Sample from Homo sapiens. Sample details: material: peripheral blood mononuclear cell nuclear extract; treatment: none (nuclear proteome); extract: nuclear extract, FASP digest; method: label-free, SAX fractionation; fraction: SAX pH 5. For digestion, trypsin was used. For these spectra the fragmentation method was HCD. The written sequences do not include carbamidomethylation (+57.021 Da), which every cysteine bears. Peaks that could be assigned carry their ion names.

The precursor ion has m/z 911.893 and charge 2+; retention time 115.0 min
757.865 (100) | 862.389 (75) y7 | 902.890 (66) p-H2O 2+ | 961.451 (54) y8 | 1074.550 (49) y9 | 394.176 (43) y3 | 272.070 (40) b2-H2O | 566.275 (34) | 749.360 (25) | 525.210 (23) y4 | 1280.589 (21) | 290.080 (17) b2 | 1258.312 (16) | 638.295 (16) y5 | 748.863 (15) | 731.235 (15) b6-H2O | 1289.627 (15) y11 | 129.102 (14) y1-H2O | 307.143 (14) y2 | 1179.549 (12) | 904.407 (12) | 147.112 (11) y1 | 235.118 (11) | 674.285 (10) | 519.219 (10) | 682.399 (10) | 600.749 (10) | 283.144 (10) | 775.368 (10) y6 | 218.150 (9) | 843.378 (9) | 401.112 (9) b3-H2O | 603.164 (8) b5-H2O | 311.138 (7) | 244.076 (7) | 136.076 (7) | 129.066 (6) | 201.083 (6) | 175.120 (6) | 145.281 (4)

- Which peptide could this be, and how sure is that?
  ECEDSQLVSHLMSCK (0.99)

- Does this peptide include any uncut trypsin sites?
  No, none.

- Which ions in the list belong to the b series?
  b2.

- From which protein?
  Probable ATP-dependent RNA helicase DDX60-like (DDX60L, Q5H9U9), residues 1550 to 1564 (not unique: other genes encoding it, 1).

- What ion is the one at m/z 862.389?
  The ion y7 gives the peak at m/z 862.389; it corresponds to the last 7 residues (SHLMSCK), charge 1+.